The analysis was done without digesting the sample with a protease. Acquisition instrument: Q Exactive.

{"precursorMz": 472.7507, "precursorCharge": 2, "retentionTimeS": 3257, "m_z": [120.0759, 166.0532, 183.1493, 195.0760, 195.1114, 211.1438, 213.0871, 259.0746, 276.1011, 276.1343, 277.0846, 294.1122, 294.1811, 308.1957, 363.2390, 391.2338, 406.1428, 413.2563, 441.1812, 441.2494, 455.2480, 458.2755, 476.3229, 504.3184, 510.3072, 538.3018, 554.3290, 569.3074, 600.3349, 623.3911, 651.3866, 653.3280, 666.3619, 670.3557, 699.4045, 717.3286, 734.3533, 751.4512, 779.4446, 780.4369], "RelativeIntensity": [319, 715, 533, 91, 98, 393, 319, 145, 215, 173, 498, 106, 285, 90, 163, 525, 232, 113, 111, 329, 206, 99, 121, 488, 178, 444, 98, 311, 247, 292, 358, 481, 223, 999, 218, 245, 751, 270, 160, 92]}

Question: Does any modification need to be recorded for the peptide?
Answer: Yes - oxidation on M8.

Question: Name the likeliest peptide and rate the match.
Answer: LPPPVFQM(ox)
Estimated confidence: high

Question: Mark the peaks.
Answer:
166.05 → y1
294.11 → y2
441.18 → y3
734.35 → y6
211.14 → b2
308.20 → b3
504.32 → b5
651.39 → b6
779.44 → b7
276.10 → y2-H2O
277.08 → y2-NH3
670.36 → y6-CH4SO
717.33 → y6-NH3
183.15 → a2
476.32 → a5
623.39 → a6
751.45 → a7
294.18 → internal PPV
391.23 → internal PPPV
441.25 → internal PPVF
538.30 → internal PPPVF
569.31 → internal PPVFQ
666.36 → internal PPPVFQ

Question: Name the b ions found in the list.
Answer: b2, b3, b5, b6 and b7.

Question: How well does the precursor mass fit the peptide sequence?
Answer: The deviation from the calculated m/z of 472.7491 is +3.3 ppm.

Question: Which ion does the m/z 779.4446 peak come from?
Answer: Ion b7 is the peak at m/z 779.4446: the first 7 residues (LPPPVFQ), charge 1+.

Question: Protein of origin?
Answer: Mitochondrial import receptor subunit TOM20 homolog (TOMM20, Q15388), residues 114 to 121.